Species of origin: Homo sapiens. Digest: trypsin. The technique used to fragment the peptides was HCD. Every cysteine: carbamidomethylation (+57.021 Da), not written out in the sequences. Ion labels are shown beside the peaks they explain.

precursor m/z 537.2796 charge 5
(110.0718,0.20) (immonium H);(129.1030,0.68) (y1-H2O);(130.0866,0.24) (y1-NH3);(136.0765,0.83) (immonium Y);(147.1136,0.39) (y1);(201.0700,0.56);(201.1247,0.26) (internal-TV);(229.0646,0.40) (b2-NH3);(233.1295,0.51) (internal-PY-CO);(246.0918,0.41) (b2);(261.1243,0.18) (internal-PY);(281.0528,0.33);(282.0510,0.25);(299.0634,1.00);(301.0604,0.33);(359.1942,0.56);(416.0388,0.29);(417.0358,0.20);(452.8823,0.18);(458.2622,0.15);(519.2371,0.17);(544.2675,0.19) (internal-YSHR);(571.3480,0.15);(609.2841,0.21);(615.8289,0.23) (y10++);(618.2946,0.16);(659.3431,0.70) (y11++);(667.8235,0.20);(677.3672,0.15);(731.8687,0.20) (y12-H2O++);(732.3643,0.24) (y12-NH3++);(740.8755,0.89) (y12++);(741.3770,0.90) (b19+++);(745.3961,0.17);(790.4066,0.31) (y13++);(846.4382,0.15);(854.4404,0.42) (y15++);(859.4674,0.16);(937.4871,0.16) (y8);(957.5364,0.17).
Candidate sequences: {"MNPYKIDIGAVYSHRPNQHNTVK": "90%"}
Modified residues: none
Elemental formula: C118H184N36O34S
Observed mass: 2681.362 Da